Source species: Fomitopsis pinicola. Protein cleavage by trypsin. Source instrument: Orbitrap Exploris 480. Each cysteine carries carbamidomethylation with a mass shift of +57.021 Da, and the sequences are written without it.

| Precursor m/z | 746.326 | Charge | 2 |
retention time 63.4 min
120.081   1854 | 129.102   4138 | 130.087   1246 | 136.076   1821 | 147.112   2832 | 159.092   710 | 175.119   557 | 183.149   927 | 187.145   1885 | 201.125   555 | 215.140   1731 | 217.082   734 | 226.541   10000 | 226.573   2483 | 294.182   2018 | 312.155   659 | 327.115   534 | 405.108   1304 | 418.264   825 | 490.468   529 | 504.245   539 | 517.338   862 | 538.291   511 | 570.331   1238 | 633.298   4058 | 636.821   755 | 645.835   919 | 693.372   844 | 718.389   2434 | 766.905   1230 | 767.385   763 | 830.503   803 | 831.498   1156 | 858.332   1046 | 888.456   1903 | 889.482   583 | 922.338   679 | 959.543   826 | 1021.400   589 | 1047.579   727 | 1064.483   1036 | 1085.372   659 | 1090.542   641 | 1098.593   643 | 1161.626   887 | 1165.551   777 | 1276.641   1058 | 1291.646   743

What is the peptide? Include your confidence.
{"(+42.01)-M(+15.99)HTSEYDYLFK": "very strong, 99%"}

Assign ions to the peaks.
[(120.08, "Imm-F"), (129.10, "y1-18"), (130.09, "y1-17"), (136.08, "Imm-Y"), (147.11, "y1"), (294.18, "y2"), (327.12, "b2"), (570.33, "y4"), (858.33, "b7-64"), (922.34, "b7"), (1021.40, "b8-64"), (1064.48, "y8"), (1085.37, "b8"), (1165.55, "y9")]

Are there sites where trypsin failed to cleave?
No missed cleavages.

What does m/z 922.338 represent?
It is b7 at m/z 922.338: the first 7 residues (MHTSEYD), charge 1+.